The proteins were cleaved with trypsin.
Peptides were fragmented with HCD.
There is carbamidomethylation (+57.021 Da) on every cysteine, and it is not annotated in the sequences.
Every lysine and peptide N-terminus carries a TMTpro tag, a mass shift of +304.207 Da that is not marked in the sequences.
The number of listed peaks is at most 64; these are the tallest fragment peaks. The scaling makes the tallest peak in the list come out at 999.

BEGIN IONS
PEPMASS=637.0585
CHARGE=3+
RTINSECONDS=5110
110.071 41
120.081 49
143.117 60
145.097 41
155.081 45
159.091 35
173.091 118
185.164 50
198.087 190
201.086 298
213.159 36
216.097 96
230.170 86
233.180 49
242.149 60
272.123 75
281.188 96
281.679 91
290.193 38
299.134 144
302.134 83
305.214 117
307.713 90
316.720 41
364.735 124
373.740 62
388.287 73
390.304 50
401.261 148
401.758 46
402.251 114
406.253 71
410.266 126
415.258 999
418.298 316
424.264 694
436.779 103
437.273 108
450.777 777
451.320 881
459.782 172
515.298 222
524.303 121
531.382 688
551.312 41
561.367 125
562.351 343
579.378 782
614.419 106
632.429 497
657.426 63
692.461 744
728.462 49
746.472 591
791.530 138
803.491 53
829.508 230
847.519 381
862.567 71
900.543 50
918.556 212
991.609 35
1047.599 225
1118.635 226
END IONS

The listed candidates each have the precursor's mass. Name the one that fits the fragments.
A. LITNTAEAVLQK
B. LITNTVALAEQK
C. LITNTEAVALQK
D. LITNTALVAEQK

A (LITNTAEAVLQK). b and y ions matched in the spectrum: 15 for A, 8 for B, 11 for C and 10 for D.

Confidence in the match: almost certain
Identified fragments: y1 451.320 | y2 579.378 | y3 692.461 | b2 531.382 | b4 746.472 | b3 632.429 | b5 847.519 | y2-17 562.351 | b1 418.298 | internal AE 201.086 | b5-18 829.508 | b8 1118.635 | b7 1047.599 | b6 918.556 | internal TN-18 198.087 | y4 791.530 | y2-18 561.367 | internal TA 173.091 | cleaved tag 305.214 | b3-18 614.419 | internal TN 216.097 | y2-17^2 281.679 | internal TAE 302.134 | internal AEA 272.123 | y5 862.567 | internal LQ 242.149 | a1 390.304 | internal VL-28 185.164 | b6-18 900.543 | b4-18 728.462 | internal TA-18 155.081 | internal TA-28 145.097 | y2^2 290.193 | internal VL 213.159 | y6 991.609